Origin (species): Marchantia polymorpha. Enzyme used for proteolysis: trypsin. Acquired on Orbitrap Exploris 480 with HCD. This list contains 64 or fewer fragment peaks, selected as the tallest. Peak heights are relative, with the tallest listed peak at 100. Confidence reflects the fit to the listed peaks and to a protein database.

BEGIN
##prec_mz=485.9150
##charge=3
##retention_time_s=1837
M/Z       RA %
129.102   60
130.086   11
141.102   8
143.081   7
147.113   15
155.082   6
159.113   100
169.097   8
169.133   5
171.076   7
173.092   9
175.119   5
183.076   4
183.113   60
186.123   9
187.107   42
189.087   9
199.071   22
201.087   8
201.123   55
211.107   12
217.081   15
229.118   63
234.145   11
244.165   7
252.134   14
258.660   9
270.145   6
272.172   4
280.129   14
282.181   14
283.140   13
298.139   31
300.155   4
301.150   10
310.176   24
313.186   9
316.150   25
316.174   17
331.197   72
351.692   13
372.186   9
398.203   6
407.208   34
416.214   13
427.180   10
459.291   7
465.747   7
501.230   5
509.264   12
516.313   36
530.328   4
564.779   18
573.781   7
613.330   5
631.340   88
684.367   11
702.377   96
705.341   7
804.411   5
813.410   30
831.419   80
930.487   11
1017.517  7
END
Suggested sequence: EVVESVEAN(-17.03)GKPSK 75%; or something unlisted 25%
Fragment annotation: 147.113 y1, 234.145 y2, 331.197 y3, 459.291 y4, 516.313 y5, 258.660 y5²⁺, 613.330 y6, 684.367 y7, 813.410 y8, 407.208 y8²⁺, 564.779 y11²⁺, 229.118 b2, 129.102 y1-H2O, 130.086 y1-NH3, 313.186 y3-H2O, 398.203 y8-H2O²⁺, 211.107 b2-H2O, 310.176 b3-H2O, 201.123 a2, 283.140 internal-N(-17.03)GK, 298.139 internal-VES-H2O, 300.155 internal-VEA, 316.150 internal-VES